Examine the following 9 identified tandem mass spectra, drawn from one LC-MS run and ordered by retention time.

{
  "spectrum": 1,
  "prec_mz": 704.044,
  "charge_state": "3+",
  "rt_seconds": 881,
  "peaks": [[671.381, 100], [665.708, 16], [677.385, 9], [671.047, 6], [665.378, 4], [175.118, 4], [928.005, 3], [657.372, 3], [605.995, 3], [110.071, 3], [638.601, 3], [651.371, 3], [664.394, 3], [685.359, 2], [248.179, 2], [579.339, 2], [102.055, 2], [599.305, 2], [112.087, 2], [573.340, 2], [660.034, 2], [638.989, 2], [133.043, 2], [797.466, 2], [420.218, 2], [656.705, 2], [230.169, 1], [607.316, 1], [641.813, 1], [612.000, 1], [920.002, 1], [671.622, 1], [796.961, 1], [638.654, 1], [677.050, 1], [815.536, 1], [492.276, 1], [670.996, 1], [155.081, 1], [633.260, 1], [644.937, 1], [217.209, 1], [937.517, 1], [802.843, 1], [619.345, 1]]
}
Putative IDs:
#1 [+229.1629]-K[+229.1629]VEQNNRPVS[+79.9663]STGR, 85%
Source protein: WASP like actin nucleation promoting factor a isoform X1 (wasla, A0AC58IU21)
Fragment ions: 671.381 = prec-H3PO4+++ | 175.118 = y(1) | 664.394 = b(7)++ | 685.359 = y(7)-H3PO4 | 102.055 = Imm-E | 599.305 = y(11)-H3PO4++ | 112.087 = Imm-R-NH3 | 797.466 = b(10)-H3PO4++ M+1 | 420.218 = y(4) | 230.169 = whole tag | 796.961 = b(10)-H3PO4++ | 815.536 = b(3)

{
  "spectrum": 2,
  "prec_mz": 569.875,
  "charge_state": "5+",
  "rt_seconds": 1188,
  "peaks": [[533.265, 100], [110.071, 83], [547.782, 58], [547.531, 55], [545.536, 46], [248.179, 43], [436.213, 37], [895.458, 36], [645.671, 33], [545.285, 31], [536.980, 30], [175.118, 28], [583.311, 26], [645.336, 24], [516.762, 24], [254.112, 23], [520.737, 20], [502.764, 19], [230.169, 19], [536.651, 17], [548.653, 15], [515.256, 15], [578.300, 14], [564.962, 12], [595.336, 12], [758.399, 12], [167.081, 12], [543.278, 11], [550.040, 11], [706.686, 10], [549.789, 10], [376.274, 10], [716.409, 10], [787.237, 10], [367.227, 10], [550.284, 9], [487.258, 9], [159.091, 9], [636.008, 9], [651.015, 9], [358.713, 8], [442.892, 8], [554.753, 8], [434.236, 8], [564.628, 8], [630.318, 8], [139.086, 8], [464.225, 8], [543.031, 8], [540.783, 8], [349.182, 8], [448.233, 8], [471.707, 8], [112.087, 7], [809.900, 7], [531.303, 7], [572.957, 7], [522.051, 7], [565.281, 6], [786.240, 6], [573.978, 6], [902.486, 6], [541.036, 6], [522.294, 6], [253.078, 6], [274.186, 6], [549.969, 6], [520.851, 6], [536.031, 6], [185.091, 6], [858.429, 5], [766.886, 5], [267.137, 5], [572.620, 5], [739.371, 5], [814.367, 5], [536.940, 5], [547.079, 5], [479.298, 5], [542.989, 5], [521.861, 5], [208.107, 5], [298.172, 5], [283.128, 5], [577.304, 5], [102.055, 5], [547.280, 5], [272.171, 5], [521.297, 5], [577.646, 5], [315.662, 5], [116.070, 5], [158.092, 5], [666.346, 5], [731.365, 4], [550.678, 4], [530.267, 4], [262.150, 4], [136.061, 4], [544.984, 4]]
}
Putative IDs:
#1 [+229.1629]-HVEYHHPSSSK[+229.1629]WDS[+79.9663]PPSSSR, 90%
Source protein: Uncharacterized protein si:ch211-195b21.5 (si:ch211-195b21.5, A0A8M1QKS5)
Fragment ions: 533.265 = y(5) | 110.071 = Imm-H | 436.213 = y(4) | 895.458 = b(5) | 645.671 = b(12)+++ M+1 | 175.118 = y(1) | 583.311 = b(11)+++ | 645.336 = b(12)+++ | 516.762 = b(6)++ | 230.169 = whole tag | 515.256 = y(5)-H2O | 595.336 = b(3) | 758.399 = b(4) | 716.409 = int. PSSSK[+229.1629] | 367.227 = b(1) | 159.091 = Imm-W | 630.318 = y(6) | 464.225 = b(10)+++ | 349.182 = y(3) | 448.233 = b(5)++ | 112.087 = Imm-R-NH3 | 809.900 = y(13)-H3PO4++ | 902.486 = int. PSSSK[+229.1629]W | 858.429 = y(14)-H3PO4++ | 267.137 = y(5)++ | 814.367 = y(8)-H3PO4 | 298.172 = b(3)++ | 102.055 = Imm-E | 315.662 = y(6)++ | 158.092 = y(1)-NH3 | 262.150 = y(2)

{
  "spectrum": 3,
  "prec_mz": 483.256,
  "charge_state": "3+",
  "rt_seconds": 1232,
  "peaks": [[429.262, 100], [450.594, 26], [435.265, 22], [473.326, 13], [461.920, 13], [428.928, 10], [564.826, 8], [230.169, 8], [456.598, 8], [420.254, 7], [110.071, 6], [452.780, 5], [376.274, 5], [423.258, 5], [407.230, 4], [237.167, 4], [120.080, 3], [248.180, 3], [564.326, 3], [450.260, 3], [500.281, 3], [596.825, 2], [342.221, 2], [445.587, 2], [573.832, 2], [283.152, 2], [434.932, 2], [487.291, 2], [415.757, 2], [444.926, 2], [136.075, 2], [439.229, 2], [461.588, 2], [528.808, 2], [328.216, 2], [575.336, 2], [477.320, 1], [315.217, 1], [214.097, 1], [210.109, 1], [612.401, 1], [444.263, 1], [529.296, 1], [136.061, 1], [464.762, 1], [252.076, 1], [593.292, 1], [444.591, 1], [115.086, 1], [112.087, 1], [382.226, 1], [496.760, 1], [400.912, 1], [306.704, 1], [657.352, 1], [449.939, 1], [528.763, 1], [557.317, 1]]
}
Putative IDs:
#1 [+229.1629]-M[+15.9949]S[+79.9663]FQRPK[+229.1629], 99%
Source protein: Oxidation resistance protein 1 (oxr1a, A0A8M9PD70)
Fragment ions: 450.594 = prec-H3PO4+++ | 473.326 = y(2) | 461.920 = prec-CH4SO+++ | 230.169 = whole tag | 452.780 = y(5)++ | 376.274 = y(1) | 237.167 = y(2)++ | 120.080 = Imm-F | 487.291 = y(6)-H3PO4++ | 439.229 = b(5)-H3PO4++ | 315.217 = y(3)++ | 612.401 = y(3)-NH3 | 444.263 = y(5)-NH3++ | 593.292 = b(3)-H3PO4 | 112.087 = Imm-R-NH3 | 306.704 = y(3)-NH3++

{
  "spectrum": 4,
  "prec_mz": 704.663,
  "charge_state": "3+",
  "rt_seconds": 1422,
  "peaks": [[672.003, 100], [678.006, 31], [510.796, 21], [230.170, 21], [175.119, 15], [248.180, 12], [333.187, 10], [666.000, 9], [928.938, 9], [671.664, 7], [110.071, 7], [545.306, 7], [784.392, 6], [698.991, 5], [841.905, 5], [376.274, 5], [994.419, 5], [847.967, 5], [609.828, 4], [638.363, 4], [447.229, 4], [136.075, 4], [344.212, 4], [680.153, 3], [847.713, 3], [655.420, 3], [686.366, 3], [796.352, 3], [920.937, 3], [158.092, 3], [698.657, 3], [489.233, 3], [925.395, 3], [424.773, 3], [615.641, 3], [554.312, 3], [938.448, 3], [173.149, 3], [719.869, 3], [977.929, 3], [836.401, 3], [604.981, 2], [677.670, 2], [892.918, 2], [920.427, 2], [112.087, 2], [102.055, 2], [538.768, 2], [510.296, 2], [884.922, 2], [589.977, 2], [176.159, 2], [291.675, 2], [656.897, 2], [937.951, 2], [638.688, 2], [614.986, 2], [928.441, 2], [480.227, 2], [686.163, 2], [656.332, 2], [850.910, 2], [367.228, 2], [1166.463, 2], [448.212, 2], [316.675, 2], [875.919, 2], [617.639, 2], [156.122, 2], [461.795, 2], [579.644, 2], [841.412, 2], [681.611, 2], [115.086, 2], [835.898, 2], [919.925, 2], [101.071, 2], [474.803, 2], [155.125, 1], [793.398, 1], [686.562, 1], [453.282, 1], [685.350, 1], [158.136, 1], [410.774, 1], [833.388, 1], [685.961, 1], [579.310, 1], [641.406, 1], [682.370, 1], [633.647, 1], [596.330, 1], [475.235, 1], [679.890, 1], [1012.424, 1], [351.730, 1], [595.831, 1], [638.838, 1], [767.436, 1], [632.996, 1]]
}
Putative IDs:
#1 [+229.1629]-NFK[+229.1629]GDS[+79.9663]EGYENSAR, 99%
Source protein: LLGL scribble cell polarity complex component 2 (llgl2, Q7SZE3)
Fragment ions: 672.003 = prec-H3PO4+++ | 510.796 = b(5)++ | 230.170 = whole tag | 175.119 = y(1) | 333.187 = y(3) | 545.306 = b(6)-H3PO4++ | 784.392 = b(10)-H3PO4++ | 698.991 = prec-NH3+++ | 994.419 = y(9)-H3PO4 | 609.828 = b(7)-H3PO4++ | 447.229 = y(4) | 136.075 = Imm-Y | 344.212 = b(1) | 796.352 = y(7) | 158.092 = y(1)-NH3 | 698.657 = prec-H2O+++ | 925.395 = y(8) | 424.773 = b(3)++ | 719.869 = b(9)-H3PO4++ | 836.401 = y(13)-H3PO4++ M+1 | 112.087 = Imm-R-NH3 | 102.055 = Imm-E | 884.922 = b(12)-H3PO4++ | 1166.463 = y(11)-H3PO4 | 841.412 = b(11)-H3PO4++ | 835.898 = y(13)-H3PO4++ | 453.282 = b(4)++

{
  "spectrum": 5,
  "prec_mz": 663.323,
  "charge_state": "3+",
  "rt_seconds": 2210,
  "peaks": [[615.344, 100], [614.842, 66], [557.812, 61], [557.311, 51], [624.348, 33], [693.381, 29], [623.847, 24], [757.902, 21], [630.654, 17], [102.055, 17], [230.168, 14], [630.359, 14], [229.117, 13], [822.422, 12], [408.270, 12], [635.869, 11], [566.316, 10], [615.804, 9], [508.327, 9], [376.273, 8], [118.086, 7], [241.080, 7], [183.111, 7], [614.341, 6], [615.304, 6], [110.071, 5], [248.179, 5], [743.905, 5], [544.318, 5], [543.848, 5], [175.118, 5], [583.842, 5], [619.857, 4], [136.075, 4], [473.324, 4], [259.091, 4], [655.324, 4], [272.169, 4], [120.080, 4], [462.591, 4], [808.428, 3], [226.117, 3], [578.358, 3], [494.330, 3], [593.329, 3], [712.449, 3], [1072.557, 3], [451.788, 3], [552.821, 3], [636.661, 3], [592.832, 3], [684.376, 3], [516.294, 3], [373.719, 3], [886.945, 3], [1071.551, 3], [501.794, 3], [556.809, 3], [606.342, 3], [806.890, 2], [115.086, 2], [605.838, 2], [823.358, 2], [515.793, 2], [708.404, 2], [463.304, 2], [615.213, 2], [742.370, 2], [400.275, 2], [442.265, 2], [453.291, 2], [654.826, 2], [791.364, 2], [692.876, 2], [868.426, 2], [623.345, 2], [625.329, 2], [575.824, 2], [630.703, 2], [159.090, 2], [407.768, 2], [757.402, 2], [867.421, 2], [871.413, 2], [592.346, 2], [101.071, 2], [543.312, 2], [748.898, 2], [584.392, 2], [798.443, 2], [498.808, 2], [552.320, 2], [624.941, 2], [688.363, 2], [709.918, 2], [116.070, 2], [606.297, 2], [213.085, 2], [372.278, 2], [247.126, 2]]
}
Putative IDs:
#1 [+229.1629]-K[+229.1629]LDSLAS[+79.9663]DDEEEV, 99%
Source protein: TBC1 domain family member 2A (tbc1d2, E7F513)
Fragment ions: 693.381 = b(9)-H3PO4++ | 757.902 = b(10)-H3PO4++ | 630.654 = prec-H3PO4+++ | 102.055 = Imm-E | 230.168 = whole tag | 229.117 = y(2)-H2O | 822.422 = b(11)-H3PO4++ | 408.270 = b(3)++ | 635.869 = b(8)-H3PO4++ | 508.327 = b(5)++ | 118.086 = y(1) | 543.848 = b(6)++ | 578.358 = b(7)-H3PO4++ | 451.788 = b(4)++ | 886.945 = b(12)-H3PO4++ | 806.890 = b(10)++ | 742.370 = b(9)++ | 871.413 = b(11)++ | 247.126 = y(2)

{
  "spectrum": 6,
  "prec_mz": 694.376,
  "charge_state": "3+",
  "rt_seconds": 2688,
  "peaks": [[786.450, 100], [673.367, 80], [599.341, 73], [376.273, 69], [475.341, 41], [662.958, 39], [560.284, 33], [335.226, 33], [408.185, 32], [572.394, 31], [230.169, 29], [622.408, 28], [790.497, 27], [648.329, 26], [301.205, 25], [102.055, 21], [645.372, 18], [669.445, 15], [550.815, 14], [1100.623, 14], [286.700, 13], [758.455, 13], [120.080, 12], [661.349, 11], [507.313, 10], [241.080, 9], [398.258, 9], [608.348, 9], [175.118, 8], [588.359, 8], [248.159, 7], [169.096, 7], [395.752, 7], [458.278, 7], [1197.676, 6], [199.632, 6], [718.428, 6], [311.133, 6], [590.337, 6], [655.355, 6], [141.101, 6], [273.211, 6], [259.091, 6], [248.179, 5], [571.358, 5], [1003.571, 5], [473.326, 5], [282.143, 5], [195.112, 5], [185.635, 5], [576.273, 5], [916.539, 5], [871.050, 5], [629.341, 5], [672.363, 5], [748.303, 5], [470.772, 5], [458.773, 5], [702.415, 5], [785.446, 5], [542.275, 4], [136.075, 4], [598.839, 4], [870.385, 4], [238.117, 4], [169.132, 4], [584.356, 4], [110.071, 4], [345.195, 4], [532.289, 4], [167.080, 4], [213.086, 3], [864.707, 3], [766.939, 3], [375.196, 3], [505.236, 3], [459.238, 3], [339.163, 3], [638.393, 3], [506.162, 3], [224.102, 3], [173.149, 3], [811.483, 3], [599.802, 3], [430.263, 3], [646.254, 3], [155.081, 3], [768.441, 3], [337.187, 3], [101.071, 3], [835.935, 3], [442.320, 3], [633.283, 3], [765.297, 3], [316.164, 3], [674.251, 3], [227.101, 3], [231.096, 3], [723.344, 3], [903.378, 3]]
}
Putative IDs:
#1 [+229.1629]-DNTLLPPSGS[+79.9663]PAFVK[+229.1629], 99%
Source protein: Cdc42 effector protein 4a isoform X1 (cdc42ep4a, A0AC58IL30)
Fragment ions: 786.450 = b(5) | 673.367 = b(4) | 599.341 = y(10)-H3PO4++ | 376.273 = y(1) | 475.341 = y(2) | 560.284 = b(3) | 230.169 = whole tag | 622.408 = y(3) | 790.497 = y(5) | 648.329 = y(10)++ | 645.372 = a(4) | 550.815 = y(9)-H3PO4++ | 1100.623 = y(9)-H3PO4 | 758.455 = a(5) | 120.080 = Imm-F | 169.096 = int. PA | 395.752 = y(5)++ | 1197.676 = y(10)-H3PO4 | 655.355 = b(4)-H2O | 141.101 = int. PA-CO | 1003.571 = y(8)-H3PO4 | 282.143 = int. PPS | 195.112 = int. PP | 916.539 = y(7)-H3PO4 | 458.773 = y(7)-H3PO4++ | 542.275 = b(3)-H2O | 345.195 = b(1) | 532.289 = a(3) | 459.238 = b(2) | 339.163 = int. PPSG | 506.162 = int. PPSGS[+79.9663] | 599.802 = y(9)++ | 430.263 = y(6)-H3PO4++ | 768.441 = b(5)-H2O | 316.164 = int. PAF

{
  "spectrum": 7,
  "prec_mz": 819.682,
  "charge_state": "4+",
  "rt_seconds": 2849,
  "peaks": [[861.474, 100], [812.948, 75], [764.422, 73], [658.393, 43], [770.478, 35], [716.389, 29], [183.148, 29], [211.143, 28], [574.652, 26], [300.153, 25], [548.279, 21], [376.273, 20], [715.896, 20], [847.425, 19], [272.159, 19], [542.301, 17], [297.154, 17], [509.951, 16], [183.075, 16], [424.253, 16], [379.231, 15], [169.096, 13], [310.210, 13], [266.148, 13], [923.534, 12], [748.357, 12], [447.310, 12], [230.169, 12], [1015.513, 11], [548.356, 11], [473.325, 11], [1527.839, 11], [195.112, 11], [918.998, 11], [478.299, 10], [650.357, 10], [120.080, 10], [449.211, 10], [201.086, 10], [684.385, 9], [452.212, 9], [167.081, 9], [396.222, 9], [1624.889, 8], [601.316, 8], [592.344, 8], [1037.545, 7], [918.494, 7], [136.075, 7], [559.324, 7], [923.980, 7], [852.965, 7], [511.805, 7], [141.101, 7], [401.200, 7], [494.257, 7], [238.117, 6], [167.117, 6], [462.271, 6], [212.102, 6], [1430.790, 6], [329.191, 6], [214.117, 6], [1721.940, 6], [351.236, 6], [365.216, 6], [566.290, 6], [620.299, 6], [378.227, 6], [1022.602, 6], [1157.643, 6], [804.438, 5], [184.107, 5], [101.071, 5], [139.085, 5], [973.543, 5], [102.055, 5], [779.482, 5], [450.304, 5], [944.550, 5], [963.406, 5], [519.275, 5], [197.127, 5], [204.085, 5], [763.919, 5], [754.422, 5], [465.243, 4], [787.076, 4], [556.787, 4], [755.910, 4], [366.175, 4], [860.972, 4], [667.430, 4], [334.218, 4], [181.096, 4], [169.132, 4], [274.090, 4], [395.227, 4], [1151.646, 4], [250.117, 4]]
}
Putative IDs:
#1 [+42.0106]-SAVTS[+79.9663]PAQVPAPIVNPPPPEFINSGK[+229.1629]PGR, 90%
Source protein: Bromodomain-containing protein 3b isoform X1 (brd3b, A0AC58JHJ2)
Fragment ions: 861.474 = y(14)++ | 812.948 = y(13)++ | 764.422 = y(12)++ | 183.148 = int. PI-CO | 211.143 = int. PI | 574.652 = y(14)+++ | 300.153 = b(3) | 715.896 = y(11)++ | 272.159 = a(3) | 542.301 = y(13)+++ | 297.154 = int. PAQ | 509.951 = y(12)+++ | 183.075 = b(2)-H2O | 424.253 = int. PIVN | 379.231 = int. PAPI | 169.096 = int. PA | 310.210 = int. PIV | 266.148 = int. PAP | 230.169 = whole tag | 1527.839 = y(12) | 195.112 = int. PP | 918.998 = y(15)++ M+1 | 478.299 = int. PAPIV | 120.080 = Imm-F | 201.086 = b(2) | 396.222 = int. PAQV | 1624.889 = y(13) | 592.344 = int. PAPIVN | 918.494 = y(15)++ | 852.965 = y(14)-NH3++ | 141.101 = int. PA-CO | 401.200 = b(4) | 167.117 = int. PP-CO | 212.102 = int. NP | 1430.790 = y(11) | 329.191 = y(3) | 214.117 = int. VN | 1721.940 = y(14) | 365.216 = int. VPAP | 804.438 = y(13)-NH3++ | 184.107 = int. NP-CO | 101.071 = Imm-Q | 102.055 = a(1) | 963.406 = b(9) | 197.127 = int. VP | 755.910 = y(12)-NH3++ | 169.132 = int. VP-CO

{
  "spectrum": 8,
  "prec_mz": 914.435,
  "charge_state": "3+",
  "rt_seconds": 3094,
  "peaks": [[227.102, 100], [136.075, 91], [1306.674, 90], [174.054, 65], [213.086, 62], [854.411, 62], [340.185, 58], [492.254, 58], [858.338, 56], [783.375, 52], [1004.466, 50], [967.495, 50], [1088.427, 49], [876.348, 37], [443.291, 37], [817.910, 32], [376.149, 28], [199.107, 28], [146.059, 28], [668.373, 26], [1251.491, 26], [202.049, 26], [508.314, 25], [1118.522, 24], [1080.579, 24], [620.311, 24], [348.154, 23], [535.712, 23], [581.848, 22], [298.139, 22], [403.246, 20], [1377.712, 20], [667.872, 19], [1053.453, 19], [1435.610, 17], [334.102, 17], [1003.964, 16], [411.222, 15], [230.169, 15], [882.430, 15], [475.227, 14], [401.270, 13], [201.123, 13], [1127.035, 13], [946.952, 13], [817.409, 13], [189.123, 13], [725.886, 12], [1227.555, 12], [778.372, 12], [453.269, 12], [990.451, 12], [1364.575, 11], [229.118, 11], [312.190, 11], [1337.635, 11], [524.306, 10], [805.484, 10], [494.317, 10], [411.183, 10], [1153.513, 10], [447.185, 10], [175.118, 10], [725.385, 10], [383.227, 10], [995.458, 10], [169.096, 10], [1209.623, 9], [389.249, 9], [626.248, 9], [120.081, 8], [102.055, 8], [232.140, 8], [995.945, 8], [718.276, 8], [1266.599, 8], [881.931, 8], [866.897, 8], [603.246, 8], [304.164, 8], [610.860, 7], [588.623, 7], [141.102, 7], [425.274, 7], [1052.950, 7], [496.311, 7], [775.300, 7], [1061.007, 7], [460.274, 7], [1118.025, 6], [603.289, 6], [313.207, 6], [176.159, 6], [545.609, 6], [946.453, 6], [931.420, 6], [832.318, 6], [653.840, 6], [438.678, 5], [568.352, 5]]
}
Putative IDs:
#1 [+229.1629]-T[+79.9663]FC[+57.0215]GTPDYIAPEIIAYQPYGR, 99%
Source protein: Protein kinase C (prkcaa, A0A8M9PM31)
Fragment ions: 227.102 = int. PE | 136.075 = Imm-Y | 1306.674 = y(11) | 213.086 = int. PD | 854.411 = y(7) | 340.185 = int. PEI | 492.254 = y(4) | 858.338 = b(5)-H2O | 783.375 = y(6) | 967.495 = y(8) | 1088.427 = b(7) | 876.348 = b(5) | 376.149 = int. PDY | 199.107 = int. TP | 1251.491 = b(8) | 1080.579 = y(9) | 620.311 = y(5) | 298.139 = int. APE | 1377.712 = y(12) | 1435.610 = b(10) | 411.222 = int. IAPE | 230.169 = whole tag | 475.227 = y(4)-NH3 | 778.372 = b(5)-H3PO4 | 453.269 = int. PEII | 990.451 = b(7)-H3PO4 | 1364.575 = b(9) | 1337.635 = b(10)-H3PO4 | 524.306 = int. PEIIA | 411.183 = b(1) | 1153.513 = b(8)-H3PO4 | 175.118 = y(1) | 169.096 = int. AP | 1209.623 = y(10) | 120.081 = Imm-F | 102.055 = Imm-E | 232.140 = y(2) | 718.276 = b(3) | 1266.599 = b(9)-H3PO4 | 141.102 = int. AP-CO | 775.300 = b(4) | 460.274 = b(2)-H3PO4 | 603.289 = y(5)-NH3 | 653.840 = y(11)++

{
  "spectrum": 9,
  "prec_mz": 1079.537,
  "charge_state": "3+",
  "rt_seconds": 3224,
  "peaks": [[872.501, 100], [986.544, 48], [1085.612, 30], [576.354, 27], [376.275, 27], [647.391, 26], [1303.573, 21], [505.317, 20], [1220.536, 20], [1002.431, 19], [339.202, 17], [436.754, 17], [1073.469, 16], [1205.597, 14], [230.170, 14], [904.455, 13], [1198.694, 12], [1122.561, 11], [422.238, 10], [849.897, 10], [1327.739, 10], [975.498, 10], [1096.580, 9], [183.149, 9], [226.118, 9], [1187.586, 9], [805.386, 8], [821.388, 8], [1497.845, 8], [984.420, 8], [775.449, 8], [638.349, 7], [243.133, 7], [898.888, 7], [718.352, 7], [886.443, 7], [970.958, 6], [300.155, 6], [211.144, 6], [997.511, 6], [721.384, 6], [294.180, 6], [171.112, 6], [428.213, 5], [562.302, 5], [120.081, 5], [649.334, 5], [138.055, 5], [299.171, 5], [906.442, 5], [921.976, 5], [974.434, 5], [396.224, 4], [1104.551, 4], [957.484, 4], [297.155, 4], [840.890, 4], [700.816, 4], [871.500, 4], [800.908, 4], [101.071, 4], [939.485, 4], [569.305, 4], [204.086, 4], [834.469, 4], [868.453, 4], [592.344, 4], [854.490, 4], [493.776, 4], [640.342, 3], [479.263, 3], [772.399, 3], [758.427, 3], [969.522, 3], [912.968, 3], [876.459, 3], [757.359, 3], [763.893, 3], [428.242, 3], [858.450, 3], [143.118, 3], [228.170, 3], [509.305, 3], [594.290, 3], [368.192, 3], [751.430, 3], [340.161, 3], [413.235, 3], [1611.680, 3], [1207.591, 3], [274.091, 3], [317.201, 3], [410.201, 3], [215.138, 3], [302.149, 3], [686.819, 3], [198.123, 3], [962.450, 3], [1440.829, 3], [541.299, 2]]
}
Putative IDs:
#1 [+229.1629]-SSGTSS[+79.9663]SVAFT[+79.9663]PLQGLEIVNPQAAEK[+229.1629], 85%
#2 [+229.1629]-SSGTSSS[+79.9663]VAFT[+79.9663]PLQGLEIVNPQAAEK[+229.1629], 10%
Too few site-determining ions to place the modification firmly.
Source protein: U4/U6 small nuclear ribonucleoprotein Prp31 (prpf31, Q7SXM7)
Fragment ions (top candidate): 872.501 = y(6) | 986.544 = y(7) | 1085.612 = y(8) | 576.354 = y(3) | 376.275 = y(1) | 647.391 = y(4) | 1303.573 = b(11)-H3PO4 | 505.317 = y(2) | 1220.536 = b(10) | 1002.431 = b(8) | 339.202 = int. PLQ | 436.754 = y(6)++ | 1073.469 = b(9) | 230.170 = whole tag | 904.455 = b(8)-H3PO4 | 1198.694 = y(9) | 1122.561 = b(10)-H3PO4 | 1327.739 = y(10) | 975.498 = b(9)-H3PO4 | 183.149 = int. PL-CO | 226.118 = int. PQ | 805.386 = b(7)-H3PO4 | 1497.845 = y(12) | 984.420 = b(8)-H2O | 775.449 = y(5) | 638.349 = int. PLQGLE | 243.133 = int. LE | 718.352 = b(6)-H3PO4 | 300.155 = int. GLE | 211.144 = int. PL | 171.112 = int. VA | 428.213 = int. QGLE | 562.302 = b(4) | 120.081 = Imm-F | 649.334 = b(5) | 299.171 = int. LQG | 974.434 = a(8) | 396.224 = int. PLQG | 297.155 = int. PQA | 101.071 = Imm-Q | 854.490 = y(6)-H2O | 493.776 = y(7)++ | 758.427 = y(5)-NH3 | 969.522 = y(7)-NH3 | 428.242 = y(6)-NH3++ | 143.118 = int. VA-CO | 509.305 = int. PLQGL | 368.192 = int. PQAA | 340.161 = int. NPQ | 413.235 = int. GLEI | 1611.680 = b(13) | 317.201 = b(1) | 215.138 = int. LE-CO | 198.123 = int. PQ-CO | 1440.829 = y(11)

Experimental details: Organism of origin: Danio rerio. Sample details: material: liver; extract: IMAC phosphopeptide enrichment; tmt mix: wild type and elovl6 knockout livers. Digestion was done with trypsin. MS/MS on Q Exactive Plus, fragmentation by HCD.